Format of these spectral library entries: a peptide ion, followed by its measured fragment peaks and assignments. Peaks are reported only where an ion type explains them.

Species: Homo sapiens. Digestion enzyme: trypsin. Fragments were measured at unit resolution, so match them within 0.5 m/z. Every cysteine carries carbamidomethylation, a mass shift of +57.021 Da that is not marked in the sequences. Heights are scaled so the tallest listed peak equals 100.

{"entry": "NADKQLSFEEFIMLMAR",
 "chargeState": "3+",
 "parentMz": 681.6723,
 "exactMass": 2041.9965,
 "m_z": [157.06, 175.09, 229.10, 246.11, 377.21, 490.24, 491.22, 517.18, 557.20, 581.74, 621.31, 622.31, 670.31, 734.36, 735.40, 739.27, 757.31, 881.36, 882.44, 904.34, 1010.47, 1011.45, 1033.50, 1139.52, 1162.46, 1163.41, 1309.44],
 "abundance": [18, 18, 8, 12, 30, 43, 13, 10, 10, 10, 100, 36, 14, 61, 34, 10, 15, 35, 19, 14, 24, 18, 9, 9, 16, 10, 9],
 "label": ["y1-H2O", "y1", "y2-NH3", "y2", "y3", "y4", "y4 isotope", "b9²⁺", "b5", "b10²⁺ or y14³⁺", "y5", "y5 isotope", "b6", "y6", "y6 isotope", "b7-H2O", "b7", "y7", "y7 isotope", "b8", "y8", "y8 isotope", "b9", "y9", "b10", "b10 isotope", "b11"]}
Match probability: 0.99